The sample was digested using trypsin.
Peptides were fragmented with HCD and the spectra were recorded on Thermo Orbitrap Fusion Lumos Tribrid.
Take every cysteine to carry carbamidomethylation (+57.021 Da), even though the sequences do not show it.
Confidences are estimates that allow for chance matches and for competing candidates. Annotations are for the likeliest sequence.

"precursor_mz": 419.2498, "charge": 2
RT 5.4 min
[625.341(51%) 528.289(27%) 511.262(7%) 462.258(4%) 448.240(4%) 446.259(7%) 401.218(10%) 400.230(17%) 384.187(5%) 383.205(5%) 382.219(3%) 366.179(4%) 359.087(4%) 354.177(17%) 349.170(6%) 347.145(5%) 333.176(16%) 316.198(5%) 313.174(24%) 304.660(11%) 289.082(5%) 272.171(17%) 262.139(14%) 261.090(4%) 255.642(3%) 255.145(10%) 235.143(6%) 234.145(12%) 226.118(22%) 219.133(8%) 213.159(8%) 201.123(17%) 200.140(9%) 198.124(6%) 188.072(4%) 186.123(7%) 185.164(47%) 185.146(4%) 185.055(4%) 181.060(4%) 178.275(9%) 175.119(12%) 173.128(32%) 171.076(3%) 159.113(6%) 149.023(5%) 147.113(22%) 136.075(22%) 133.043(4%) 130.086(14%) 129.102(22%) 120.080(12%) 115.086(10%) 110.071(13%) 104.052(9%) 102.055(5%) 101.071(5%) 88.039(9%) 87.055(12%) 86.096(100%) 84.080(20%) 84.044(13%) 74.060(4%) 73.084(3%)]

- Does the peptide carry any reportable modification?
  The answer is no.

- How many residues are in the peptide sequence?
  Residues: 7.

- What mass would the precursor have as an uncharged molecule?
  With 1.00728 as the proton mass, (m/z − 1.00728) × 2 = 836.485 Da.

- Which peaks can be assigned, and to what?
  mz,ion
175.12,y1 +R
272.17,y2 +P
400.23,y3 +Q
528.29,y4 +Q
625.34,y5 +P
313.17,y5(2+)
213.16,b2 +VL
255.15,y2-17
382.22,y3-18
383.21,y3-17
511.26,y4-17
304.66,y5-17(2+)
185.16,a2
198.12,internal PQ-28
226.12,internal PQ
354.18,internal PQQ
84.04,imm Q-17
86.10,imm L/I
101.07,imm Q

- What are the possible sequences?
  VLPQQPR
P(correct): 98%